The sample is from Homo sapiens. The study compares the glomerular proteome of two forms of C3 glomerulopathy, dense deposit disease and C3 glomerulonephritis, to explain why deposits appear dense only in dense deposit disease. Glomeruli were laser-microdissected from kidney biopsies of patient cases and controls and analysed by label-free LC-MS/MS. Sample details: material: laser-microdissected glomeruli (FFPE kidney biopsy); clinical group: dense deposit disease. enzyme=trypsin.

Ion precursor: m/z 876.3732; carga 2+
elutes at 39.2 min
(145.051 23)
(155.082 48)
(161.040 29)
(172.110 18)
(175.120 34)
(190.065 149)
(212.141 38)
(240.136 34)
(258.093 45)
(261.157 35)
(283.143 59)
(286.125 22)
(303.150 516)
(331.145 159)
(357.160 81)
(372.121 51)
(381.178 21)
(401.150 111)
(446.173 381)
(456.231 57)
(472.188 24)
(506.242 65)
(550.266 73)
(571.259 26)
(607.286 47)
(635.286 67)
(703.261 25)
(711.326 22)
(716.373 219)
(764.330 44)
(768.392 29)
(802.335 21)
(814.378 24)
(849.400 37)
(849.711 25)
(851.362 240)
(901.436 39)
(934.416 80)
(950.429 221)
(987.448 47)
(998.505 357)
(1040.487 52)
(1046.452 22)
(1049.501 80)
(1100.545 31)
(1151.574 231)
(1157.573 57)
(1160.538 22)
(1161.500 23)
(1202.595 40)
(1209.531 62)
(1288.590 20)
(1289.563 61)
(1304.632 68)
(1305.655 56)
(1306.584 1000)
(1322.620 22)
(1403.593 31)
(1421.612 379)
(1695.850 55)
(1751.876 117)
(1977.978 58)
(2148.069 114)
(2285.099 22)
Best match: [Carbamidomethyl]-C[Carbamidomethyl]LDPC[Carbamidomethyl]VVSEENMNK
Confidence: 0.65
Observed mass: 1750.732 Da
Assigned peaks: y(11) (1306.584), a(2) (303.150), b(3) (446.173), y(12) (1421.612), y(7) (851.362), y(8) (950.429), b(2) (331.145), a(1) (190.065), internal PC[Carbamidomethyl]V (357.160), y(9) (1049.501), y(5) (635.286), y(4) (506.242), y(10) (1209.531), y(11)-17 (1289.563), internal PC[Carbamidomethyl]VV (456.231), internal PC[Carbamidomethyl] (258.093), y(6) (764.330), y(2) (261.157), y(12)-18 (1403.593), b(5) (703.261), internal DPC[Carbamidomethyl]V (472.188), b(6) (802.335)